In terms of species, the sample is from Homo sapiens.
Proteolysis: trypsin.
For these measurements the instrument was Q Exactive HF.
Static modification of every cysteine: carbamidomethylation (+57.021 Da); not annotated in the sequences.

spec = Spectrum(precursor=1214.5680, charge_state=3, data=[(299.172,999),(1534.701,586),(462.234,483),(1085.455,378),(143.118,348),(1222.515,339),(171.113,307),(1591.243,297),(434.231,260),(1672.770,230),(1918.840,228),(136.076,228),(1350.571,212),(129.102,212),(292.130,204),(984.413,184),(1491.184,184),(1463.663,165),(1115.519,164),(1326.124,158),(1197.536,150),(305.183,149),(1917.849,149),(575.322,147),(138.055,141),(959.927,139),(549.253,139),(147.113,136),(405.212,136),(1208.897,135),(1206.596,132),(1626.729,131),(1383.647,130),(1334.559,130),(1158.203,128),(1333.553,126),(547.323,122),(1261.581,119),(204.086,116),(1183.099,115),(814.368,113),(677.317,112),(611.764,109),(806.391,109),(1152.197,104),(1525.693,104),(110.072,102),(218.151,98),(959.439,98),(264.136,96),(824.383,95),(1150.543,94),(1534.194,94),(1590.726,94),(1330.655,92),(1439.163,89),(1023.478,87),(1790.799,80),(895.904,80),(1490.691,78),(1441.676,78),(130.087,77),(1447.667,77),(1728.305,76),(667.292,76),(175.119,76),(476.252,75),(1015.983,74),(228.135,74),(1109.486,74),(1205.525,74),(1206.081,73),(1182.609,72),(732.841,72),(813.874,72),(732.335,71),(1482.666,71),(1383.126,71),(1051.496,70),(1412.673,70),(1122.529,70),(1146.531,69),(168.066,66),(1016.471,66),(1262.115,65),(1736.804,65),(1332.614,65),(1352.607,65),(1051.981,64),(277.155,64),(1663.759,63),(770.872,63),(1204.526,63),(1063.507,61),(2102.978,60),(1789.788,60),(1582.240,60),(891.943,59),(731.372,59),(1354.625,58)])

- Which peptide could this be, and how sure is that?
  AVQYLSSQDEKYQAIGAYYIQHTCFQDESAK
Confidence in the match: 99%

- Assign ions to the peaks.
  y1 = 147.113, y2 = 218.151, y3 = 305.183, y4 = 434.231, y5 = 549.253, y6 = 677.317, y7 = 824.383, y8 = 984.413, y9 = 1085.455, y10 = 1222.515, y10++ = 611.764, y11 = 1350.571, y12 = 1463.663, y12++ = 732.335, y13 = 1626.729, y13++ = 813.874, y14 = 1789.788, y16 = 1917.849, y16++ = 959.439, y17++ = 1015.983, y18++ = 1051.496, y19++ = 1115.519, y23++ = 1383.126, y25++ = 1490.691, y26++ = 1534.194, y27++ = 1590.726, b2 = 171.113, b3 = 299.172, b4 = 462.234, b5 = 575.322, b12 = 1412.673, b13++ = 770.872, b14++ = 806.391, y1-H2O = 129.102, y1-NH3 = 130.087, y10-H2O = 1204.526, y11-NH3 = 1333.553, y26-NH3++ = 1525.693, y27-NH3++ = 1582.240, y28-NH3++ = 1663.759, b7-H2O = 731.372, a2 = 143.118, a5 = 547.323, precursor-NH3+++ = 1208.897, VQ internal = 228.135, QY-CO internal = 264.136, YL internal = 277.155, QY internal = 292.130, QYL internal = 405.212, YQAI internal = 476.252, immonium H = 110.072, immonium Y = 136.076, y12++ iso1 = 732.841, y10-H2O iso1 = 1205.525, y11-NH3 iso1 = 1334.559, y25++ iso1 = 1491.184, y14 iso1 = 1790.799, y16 iso1 = 1918.840

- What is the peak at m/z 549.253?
  The peak at m/z 549.253 is assigned to y5, which represents the last 5 residues (DESAK), charge 1+.

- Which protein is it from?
  Plakophilin-1 (PKP1, Q13835), residues 250 to 280.

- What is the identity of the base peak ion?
  The peak at m/z 299.172 is assigned to b3, which represents the first 3 residues (AVQ), charge 1+.